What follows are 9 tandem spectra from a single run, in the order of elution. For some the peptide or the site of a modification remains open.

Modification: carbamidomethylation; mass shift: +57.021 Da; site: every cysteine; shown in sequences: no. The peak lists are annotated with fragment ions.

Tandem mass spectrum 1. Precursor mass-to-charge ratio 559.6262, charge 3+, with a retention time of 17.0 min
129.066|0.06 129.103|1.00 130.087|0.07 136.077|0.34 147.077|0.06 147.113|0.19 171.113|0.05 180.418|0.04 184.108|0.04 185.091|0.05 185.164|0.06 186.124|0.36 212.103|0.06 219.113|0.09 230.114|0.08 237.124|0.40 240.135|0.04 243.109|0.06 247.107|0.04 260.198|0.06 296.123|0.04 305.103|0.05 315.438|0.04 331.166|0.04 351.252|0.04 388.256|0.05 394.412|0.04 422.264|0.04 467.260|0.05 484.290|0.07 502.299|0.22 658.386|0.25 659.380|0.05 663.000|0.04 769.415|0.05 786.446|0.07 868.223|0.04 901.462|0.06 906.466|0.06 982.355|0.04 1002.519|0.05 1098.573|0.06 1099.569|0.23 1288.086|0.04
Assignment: none found

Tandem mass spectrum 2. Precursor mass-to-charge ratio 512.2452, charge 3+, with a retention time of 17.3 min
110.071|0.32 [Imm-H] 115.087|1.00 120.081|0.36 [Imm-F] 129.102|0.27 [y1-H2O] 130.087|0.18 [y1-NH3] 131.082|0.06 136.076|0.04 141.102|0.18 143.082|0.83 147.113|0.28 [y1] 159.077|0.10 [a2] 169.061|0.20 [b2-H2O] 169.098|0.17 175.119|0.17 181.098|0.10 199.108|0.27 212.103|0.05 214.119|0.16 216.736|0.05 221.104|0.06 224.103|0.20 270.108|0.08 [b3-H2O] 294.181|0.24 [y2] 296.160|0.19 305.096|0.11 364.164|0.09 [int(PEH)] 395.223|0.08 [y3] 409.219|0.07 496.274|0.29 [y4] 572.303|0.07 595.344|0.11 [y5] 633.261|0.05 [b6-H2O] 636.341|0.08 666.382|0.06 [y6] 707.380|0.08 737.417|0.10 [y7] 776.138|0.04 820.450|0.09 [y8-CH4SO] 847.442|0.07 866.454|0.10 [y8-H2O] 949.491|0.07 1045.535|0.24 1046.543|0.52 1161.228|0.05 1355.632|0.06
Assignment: EGTPEHM(+15.99)AAVTTFK (confidence 0.99)

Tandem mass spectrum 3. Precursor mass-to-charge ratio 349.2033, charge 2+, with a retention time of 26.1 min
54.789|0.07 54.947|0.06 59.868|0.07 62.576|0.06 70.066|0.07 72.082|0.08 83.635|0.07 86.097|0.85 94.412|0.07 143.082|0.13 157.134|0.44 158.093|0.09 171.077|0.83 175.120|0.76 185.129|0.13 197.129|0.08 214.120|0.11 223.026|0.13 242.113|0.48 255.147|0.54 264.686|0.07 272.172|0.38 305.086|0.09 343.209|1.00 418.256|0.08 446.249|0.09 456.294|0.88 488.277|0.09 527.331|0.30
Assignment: not identified

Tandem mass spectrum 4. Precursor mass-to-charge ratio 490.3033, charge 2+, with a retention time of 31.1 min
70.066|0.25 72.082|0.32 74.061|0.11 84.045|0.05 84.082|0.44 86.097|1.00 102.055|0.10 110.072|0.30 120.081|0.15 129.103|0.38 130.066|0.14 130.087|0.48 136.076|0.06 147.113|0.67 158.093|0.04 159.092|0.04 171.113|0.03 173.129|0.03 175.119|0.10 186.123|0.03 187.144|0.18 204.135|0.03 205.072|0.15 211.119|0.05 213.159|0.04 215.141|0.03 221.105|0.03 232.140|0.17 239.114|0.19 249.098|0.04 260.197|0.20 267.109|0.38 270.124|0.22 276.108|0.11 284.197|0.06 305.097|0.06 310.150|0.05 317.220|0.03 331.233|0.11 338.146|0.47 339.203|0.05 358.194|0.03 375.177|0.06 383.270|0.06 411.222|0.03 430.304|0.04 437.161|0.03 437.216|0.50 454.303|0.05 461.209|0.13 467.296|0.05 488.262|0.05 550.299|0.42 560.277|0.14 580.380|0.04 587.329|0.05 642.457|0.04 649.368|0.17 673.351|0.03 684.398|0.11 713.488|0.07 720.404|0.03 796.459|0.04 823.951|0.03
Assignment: none found

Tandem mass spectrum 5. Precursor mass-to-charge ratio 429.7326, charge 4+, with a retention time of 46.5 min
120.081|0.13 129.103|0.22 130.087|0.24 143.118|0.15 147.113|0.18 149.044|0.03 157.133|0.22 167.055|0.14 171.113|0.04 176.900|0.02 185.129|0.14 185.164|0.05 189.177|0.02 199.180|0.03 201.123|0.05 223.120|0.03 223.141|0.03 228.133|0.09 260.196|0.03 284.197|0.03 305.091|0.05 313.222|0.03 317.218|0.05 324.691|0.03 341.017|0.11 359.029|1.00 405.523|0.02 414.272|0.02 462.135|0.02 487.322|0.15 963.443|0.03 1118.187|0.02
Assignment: unknown

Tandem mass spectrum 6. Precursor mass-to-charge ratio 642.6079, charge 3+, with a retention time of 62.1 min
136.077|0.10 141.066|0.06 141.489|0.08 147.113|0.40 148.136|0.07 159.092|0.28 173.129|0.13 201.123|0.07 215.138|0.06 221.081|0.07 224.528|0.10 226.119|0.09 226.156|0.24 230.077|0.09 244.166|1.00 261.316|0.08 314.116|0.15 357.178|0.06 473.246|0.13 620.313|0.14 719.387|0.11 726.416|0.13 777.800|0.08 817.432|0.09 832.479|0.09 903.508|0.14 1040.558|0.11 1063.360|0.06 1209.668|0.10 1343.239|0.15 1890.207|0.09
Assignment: unknown

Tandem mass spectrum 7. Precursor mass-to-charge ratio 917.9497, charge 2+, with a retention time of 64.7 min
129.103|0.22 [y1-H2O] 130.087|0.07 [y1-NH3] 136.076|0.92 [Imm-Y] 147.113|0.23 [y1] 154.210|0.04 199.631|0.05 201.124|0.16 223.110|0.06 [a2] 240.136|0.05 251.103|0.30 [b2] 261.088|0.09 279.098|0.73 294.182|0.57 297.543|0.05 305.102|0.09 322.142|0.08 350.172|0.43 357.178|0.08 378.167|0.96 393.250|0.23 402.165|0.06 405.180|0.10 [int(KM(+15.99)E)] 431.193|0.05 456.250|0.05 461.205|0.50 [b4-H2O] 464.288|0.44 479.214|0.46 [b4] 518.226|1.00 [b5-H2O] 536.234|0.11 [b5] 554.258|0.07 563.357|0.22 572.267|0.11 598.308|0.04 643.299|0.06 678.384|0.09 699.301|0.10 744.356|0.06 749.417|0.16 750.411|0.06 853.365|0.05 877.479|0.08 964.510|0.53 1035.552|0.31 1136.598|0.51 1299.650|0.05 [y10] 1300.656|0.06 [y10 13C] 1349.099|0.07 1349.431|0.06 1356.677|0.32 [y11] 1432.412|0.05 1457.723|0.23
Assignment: SYLDGEYKM(+15.99)EKSIQK (confidence 0.40)

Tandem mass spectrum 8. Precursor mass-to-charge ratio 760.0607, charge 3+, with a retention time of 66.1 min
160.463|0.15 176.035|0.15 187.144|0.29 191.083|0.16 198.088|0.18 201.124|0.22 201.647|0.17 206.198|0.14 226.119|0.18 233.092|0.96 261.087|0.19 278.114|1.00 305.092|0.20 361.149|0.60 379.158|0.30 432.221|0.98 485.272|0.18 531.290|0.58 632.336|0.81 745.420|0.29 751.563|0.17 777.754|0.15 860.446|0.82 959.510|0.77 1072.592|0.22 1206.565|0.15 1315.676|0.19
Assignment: unidentified

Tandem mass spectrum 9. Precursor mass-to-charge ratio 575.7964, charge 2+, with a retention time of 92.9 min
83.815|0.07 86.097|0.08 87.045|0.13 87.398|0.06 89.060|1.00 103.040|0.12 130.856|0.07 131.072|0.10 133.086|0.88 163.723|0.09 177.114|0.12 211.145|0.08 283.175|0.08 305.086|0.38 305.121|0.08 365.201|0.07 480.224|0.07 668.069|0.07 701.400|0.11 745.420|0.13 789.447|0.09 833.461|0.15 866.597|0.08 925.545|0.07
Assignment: no peptide assigned

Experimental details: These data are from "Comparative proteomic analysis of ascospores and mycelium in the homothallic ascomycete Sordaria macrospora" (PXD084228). Sample: Sordaria macrospora. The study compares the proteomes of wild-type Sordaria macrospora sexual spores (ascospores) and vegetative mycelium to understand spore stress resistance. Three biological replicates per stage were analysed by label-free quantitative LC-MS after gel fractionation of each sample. Sample conditions: genotype: wild type; medium: SWG medium. Proteins were proteolysed with trypsin. Peptides were fragmented with HCD and the spectra were recorded on Q Exactive HF.